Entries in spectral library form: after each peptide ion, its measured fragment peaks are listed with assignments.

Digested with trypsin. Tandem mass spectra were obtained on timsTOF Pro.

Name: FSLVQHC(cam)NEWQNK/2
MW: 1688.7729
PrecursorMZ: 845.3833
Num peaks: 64
292.1223 467
330.1771 563 b(3)-18
348.1924 323 b(3)
389.2048 207 y(3)
405.2111 771
405.2400 213
419.2570 203
447.2582 363 b(4)
473.7386 249
476.2452 209
505.2756 222
537.2148 222
539.2466 213
552.2518 267
558.2433 236 b(9)^2
559.2343 256
567.2532 271
575.2870 988 y(4)
575.3094 207 b(5)
595.7508 296
613.2620 309 y(9)-18^2
613.7559 233 y(9)-17^2
615.7792 478
618.3764 238
622.2579 205 y(9)^2
623.2531 305
629.2050 218
671.7975 518 y(10)^2
676.3730 307
684.3845 303
701.8307 251
704.2332 233
704.3113 352
712.3676 679 b(6)
729.3311 285
730.2878 203
738.8566 209
746.8477 214
752.9106 361
762.8484 256 y(12)-18^2
771.8450 216
771.8671 254 y(12)^2
772.3718 296 y(12)^2 isotope
790.9023 209
818.3740 483 y(6)
836.4222 234
836.8701 999 precursor-17^2
847.3473 438
848.9395 327
849.4175 216
872.3990 321 b(7)
879.4127 340
897.4346 472
917.4174 300
978.3976 548 y(7)
979.3851 218
980.4077 214
983.4528 261
1026.4894 238
1115.4540 209 y(8)
1115.4955 575 b(9)
1116.4658 367
1189.5249 289
1226.5007 211 y(9)-17
Confidence: very high

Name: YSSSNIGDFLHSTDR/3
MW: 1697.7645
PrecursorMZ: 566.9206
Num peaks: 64
223.1056 164 a(2)
261.1163 143
320.1122 100
345.0502 141
358.1332 108
360.1307 139
360.5759 101
371.1202 102
378.0449 98
381.2151 176
391.1575 185
392.0327 103
405.2080 138
413.0645 112
429.1257 128
433.1903 117
435.2346 112
439.0433 136
444.1922 152
449.0432 140
459.6276 105
472.1186 122
474.1102 120
478.2181 749 y(4)
480.6835 114
489.2283 104
490.2310 137
493.7532 112
500.1488 180
522.1667 115
524.2413 280 y(9)^2
544.1547 161
551.2102 125
558.2622 106
580.7788 433 y(10)^2
582.2477 115
586.2770 98
611.7934 133
615.2768 317 y(5)
616.2362 102
616.2779 956
617.2623 117
624.1854 98
627.2738 117
632.3499 102
638.3167 105
639.3004 113
668.2738 103
691.3896 112
696.3268 107 b(13)-18^2
706.8262 107
725.3302 110
728.3640 798 y(6)
730.3395 112
730.4202 137
733.3084 101
734.3022 101
742.3295 144
760.3480 190
875.4362 139 y(7)
919.2688 106
990.4573 160 y(8)
1047.4717 999 y(9)
1058.4603 340
Confidence: very high